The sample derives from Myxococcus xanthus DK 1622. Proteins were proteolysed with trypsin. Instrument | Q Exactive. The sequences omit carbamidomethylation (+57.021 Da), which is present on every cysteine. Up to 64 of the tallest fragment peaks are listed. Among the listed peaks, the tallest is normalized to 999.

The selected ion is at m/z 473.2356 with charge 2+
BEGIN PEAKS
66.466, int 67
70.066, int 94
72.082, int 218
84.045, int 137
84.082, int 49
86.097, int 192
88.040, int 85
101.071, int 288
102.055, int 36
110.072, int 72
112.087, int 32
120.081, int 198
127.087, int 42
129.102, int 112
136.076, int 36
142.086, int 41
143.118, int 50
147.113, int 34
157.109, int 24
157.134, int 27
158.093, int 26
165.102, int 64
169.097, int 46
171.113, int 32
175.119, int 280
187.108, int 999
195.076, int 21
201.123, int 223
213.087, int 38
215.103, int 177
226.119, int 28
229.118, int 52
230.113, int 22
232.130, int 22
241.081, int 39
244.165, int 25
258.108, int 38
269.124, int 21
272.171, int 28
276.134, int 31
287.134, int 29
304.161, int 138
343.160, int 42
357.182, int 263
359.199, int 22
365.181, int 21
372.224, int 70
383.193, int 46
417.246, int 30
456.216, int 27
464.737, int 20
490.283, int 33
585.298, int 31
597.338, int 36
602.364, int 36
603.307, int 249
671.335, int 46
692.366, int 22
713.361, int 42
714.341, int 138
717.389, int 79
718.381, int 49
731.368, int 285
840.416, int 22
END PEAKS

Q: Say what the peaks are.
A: 175.119 -> y1, 304.161 -> y2, 417.246 -> y3, 603.307 -> y5, 731.368 -> y6, 215.103 -> b2, 343.160 -> b3, 157.109 -> y1-H2O, 158.093 -> y1-NH3, 287.134 -> y2-NH3, 585.298 -> y5-H2O, 713.361 -> y6-H2O, 714.341 -> y6-NH3, 357.182 -> y6-H2O(2+), 88.040 -> a1, 187.108 -> a2, 143.118 -> int GI-CO, 171.113 -> int GI, 230.113 -> int QE-CO, 258.108 -> int QE, 72.082 -> V immonium, 84.045 -> E-H2O immonium, 86.097 -> L/I immonium, 101.071 -> Q immonium, 102.055 -> E immonium, 112.087 -> R-NH3 immonium

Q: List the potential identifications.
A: DVQEGIER
Posterior probability: 99%

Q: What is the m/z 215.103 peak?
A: That peak, m/z 215.103, is b2: the first 2 residues (DV), charge 1+.

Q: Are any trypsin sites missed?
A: Count: 0.

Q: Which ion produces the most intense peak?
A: mz=187.108; ion=a2; description=the first 2 residues (DV), charge 1+, minus CO

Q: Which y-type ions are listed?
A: y1, y2, y3, y5 and y6.